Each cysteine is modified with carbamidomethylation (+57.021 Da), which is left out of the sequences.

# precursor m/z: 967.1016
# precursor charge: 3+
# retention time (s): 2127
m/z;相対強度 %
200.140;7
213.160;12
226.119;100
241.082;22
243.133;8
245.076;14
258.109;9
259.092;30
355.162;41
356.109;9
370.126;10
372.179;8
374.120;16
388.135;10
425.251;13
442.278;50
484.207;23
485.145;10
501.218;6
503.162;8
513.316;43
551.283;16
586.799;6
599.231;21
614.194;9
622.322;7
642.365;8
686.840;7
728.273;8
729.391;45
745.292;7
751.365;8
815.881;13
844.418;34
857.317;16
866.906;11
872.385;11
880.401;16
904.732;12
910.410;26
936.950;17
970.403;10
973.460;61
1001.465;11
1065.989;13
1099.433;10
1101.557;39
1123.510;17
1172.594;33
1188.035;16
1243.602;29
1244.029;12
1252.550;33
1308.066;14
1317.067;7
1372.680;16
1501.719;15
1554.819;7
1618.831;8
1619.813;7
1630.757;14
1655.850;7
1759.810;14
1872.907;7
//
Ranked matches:
* GLPQEEDEELEEEEAAKEDSEAPGIR | 99%
Theoretical neutral mass: 2898.2890 Da; Matched intensity: 85%; Source protein: PWWP domain-containing protein (HDGF, A0ABI7X5Q9); Residues: 252-277; Order not fixed by the main ion series: G1-L2, P3-Q4, P23-R26
Interpreted peaks: 200.140 [internal AK] | 226.119 [internal PQ] | 241.082 [internal EE-H2O] | 243.133 [internal EL] | 245.076 [internal ED] | 258.109 [internal QE] | 259.092 [internal EE] | 355.162 [internal PQE] | 356.109 [internal EED-H2O] | 370.126 [internal EEE-H2O] | 372.179 [internal EEL] | 374.120 [internal EED] | 388.135 [internal EEE] | 425.251 [y4-NH3+] | 442.278 [y4+] | 484.207 [internal PQEE] | 501.218 [internal EELE] | 503.162 [internal EEDE] | 513.316 [y5+] | 551.283 [y10++] | 586.799 [y11++] | 599.231 [internal PQEED] | 622.322 [y12++] | 642.365 [y6+] | 686.840 [y13++] | 728.273 [internal PQEEDE] | 729.391 [y7+] | 751.365 [y14++] | 815.881 [y15++] | 844.418 [y8+] | 880.401 [y16++] | 910.410 [y24+++] | 936.950 [y17++] | 973.460 [y9+] | 1001.465 [y18++] | 1065.989 [y19++] | 1101.557 [y10+] | 1123.510 [y20++] | 1172.594 [y11+] | 1188.035 [y21++] | 1244.029 [y22-NH3++] | 1252.550 [y22++] | 1308.066 [y23-NH3++] | 1372.680 [y13+] | 1501.719 [y14+] | 1630.757 [y15+] | 1759.810 [y16+] | 1872.907 [y17+]

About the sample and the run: The sample was taken from Felis catus. Sample details: material: brain tissue; health: healthy. Protease for the digest: trypsin. Measured on Q Exactive HF (HCD).